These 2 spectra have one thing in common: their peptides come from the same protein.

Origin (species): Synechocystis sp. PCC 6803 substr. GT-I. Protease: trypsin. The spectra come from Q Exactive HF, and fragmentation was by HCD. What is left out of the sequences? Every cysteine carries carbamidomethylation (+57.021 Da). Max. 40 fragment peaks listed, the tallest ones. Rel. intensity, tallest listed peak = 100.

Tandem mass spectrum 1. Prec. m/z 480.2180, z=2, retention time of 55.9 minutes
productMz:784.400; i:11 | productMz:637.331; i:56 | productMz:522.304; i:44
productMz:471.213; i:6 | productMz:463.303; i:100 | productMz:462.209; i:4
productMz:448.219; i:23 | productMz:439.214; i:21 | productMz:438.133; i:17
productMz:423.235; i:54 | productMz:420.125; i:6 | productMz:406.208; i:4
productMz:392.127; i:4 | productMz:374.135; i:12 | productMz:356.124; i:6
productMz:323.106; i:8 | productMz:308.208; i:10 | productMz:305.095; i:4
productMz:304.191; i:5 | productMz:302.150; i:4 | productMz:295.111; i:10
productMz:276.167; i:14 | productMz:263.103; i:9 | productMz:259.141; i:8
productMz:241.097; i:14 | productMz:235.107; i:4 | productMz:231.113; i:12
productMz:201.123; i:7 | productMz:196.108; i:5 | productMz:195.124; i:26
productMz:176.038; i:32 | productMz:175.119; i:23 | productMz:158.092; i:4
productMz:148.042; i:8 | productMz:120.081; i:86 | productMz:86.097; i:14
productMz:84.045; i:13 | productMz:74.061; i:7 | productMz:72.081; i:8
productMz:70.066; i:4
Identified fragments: 175.12: y1 +R, 276.17: y2 +T, 423.24: y3 +F, 522.30: y4 +V, 637.33: y5 +D, 784.40: y6 +F, 176.04: b1 +[Formyl]-M[Oxidation], 323.11: b2 +F, 438.13: b3 +D, 158.09: y1-17, 259.14: y2-17, 406.21: y3-17, 305.10: b2-18, 374.14: b3-64, 420.13: b3-18, 148.04: a1, 295.11: a2, 448.22: p-64(2+), 471.21: p-18(2+), 235.11: int(FD-28), 263.10: int(FD), 72.08: Imm-V, 74.06: Imm-T, 120.08: Imm-F
Likeliest peptide: [Formyl]-M[Oxidation]FDVFTR
ID confidence: 0.90

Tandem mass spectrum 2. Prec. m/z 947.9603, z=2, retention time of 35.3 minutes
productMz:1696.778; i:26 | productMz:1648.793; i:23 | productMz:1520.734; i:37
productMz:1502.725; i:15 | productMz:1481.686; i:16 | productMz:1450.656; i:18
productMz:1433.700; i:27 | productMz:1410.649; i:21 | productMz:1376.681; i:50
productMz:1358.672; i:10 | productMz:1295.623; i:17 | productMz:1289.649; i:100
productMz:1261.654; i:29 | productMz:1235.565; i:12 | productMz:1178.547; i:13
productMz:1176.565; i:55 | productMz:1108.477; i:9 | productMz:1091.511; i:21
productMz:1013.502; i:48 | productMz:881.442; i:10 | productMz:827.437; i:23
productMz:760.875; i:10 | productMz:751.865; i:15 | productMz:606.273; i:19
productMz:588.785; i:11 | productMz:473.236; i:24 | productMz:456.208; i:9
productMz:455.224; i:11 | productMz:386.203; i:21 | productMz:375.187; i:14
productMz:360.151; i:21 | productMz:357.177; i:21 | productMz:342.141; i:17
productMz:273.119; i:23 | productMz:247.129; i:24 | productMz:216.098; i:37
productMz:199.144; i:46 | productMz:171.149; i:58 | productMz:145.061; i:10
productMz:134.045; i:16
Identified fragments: 134.05: y1 +D, 247.13: y2 +L, 375.19: y3 +Q, 606.27: y6 +SGS, 1295.62: y12, 1410.65: y13 +D, 1481.69: y14 +A, 1696.78: y16 +SQ, 199.14: b2 +VV, 827.44: b8, 1013.50: b10 +GE, 1176.57: b11 +Y, 588.79: b11(2+), 1289.65: b12 +L, 1376.68: b13 +S, 1433.70: b14 +G, 1520.73: b15 +S, 760.88: b15(2+), 1648.79: b16 +Q, 881.44: b17(2+) +L, 357.18: y3-18, 1358.67: b13-18, 1502.73: b15-18, 751.87: b15-18(2+), 171.15: a2, 1261.65: a12, 145.06: int(SG), 216.10: int(SQ), 273.12: int(GSQ), 360.15: int(SGSQ), 386.20: int(VSQA)
Likeliest peptide: VVSQADARGEYLSGSQLD
ID confidence: 0.99

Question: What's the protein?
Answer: C-phycocyanin beta subunit (cpcB, Q54714).

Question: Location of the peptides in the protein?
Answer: MFDVFTR (1-7), VVSQADARGEYLSGSQLD (8-25).

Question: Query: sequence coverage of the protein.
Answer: The protein has 172 residues and they cover 25 of them (15%).